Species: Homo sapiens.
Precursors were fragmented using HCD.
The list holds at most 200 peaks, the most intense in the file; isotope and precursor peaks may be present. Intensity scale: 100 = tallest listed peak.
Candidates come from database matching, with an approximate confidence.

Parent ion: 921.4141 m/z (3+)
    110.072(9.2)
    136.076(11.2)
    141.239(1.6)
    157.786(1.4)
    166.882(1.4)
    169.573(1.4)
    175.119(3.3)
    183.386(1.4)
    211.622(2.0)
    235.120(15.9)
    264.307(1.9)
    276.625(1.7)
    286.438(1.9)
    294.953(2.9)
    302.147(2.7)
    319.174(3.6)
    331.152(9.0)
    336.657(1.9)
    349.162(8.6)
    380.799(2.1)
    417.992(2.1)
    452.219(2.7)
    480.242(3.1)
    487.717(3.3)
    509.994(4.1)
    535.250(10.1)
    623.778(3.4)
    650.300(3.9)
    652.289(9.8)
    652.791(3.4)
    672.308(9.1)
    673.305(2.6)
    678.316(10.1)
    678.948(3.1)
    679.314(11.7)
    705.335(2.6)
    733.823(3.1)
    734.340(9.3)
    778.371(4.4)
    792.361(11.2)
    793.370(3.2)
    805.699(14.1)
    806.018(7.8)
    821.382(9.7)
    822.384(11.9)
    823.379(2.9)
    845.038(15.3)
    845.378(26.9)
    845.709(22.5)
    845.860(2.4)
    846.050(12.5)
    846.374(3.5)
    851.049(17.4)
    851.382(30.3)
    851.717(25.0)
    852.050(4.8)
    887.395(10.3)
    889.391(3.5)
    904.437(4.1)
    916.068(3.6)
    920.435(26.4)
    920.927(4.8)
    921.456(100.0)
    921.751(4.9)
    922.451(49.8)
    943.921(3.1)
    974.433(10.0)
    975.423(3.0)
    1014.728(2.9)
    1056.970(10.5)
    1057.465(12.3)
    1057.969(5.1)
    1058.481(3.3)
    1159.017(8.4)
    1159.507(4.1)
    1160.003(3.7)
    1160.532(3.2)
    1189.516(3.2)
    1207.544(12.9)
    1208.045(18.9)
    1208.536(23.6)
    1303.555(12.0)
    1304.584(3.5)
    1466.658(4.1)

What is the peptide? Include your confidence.
1. NPHPGFPELGYSYGGGSASSQHSEGSR (0.99)

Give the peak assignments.
y25(3+)+i at 851.382, y25(3+)+2i at 851.717, y24(2+)+i at 1208.045, y25(3+) at 851.049, y24(2+) at 1207.544, y21(2+)+i at 1057.465, y14 at 1303.555, Y immonium at 136.076, y21(2+) at 1056.970, y8 at 887.395, y5 at 535.250, y9 at 974.433, y14(2+) at 652.289, H immonium at 110.072, y6 at 672.308, b3-18 at 331.152, b3 at 349.162, y23(2+) at 1159.017, y21(2+)+2i at 1057.969, y25(3+)+3i at 852.050, b6 at 650.300, y3 at 319.174, y13(2+) at 623.778, y14(2+)+i at 652.791, y1 at 175.119, y9(2+) at 487.717, y12 at 1189.516, y15(2+) at 733.823, y19(2+) at 943.921, y3-17 at 302.147, y6+i at 673.305, y6(2+) at 336.657